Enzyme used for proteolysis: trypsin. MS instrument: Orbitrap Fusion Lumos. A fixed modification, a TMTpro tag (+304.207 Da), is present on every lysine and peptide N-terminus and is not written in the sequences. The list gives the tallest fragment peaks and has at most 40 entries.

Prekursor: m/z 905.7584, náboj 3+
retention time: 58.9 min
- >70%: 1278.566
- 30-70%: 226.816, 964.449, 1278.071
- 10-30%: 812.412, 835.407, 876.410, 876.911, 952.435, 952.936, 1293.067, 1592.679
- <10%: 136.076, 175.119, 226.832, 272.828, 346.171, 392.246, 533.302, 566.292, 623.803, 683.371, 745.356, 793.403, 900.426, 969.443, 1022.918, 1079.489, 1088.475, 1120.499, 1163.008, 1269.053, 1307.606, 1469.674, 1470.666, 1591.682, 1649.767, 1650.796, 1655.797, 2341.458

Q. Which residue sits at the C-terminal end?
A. Arginine, symbol R.

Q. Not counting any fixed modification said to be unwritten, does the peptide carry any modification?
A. None.

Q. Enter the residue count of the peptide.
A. Residues: 21.

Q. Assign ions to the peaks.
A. y1 175.119, y5 533.302, y8 835.407, y9 964.449, y10 1079.489, y14 1469.674, y17++ 952.435, b1 392.246, b3 683.371, b4 812.412, b6++ 566.292, b7++ 623.803, b12++ 876.410, b14++ 969.443, b17++ 1120.499, y3-NH3 346.171, Y immonium 136.076, b12++ 13C 876.911, y17++ 13C 952.936, y14 13C 1470.666

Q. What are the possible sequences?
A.
1. SYQEYRDYAGVDEGMNGLSTR | confident

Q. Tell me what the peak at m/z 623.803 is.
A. The m/z 623.803 peak is b7++, meaning the first 7 residues (SYQEYRD), charge 2+.

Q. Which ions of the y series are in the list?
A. y1, y5, y8, y9, y10, y14 and y17.

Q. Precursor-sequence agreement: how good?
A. From the calculated m/z, 905.7595, an error of -1.2 ppm follows.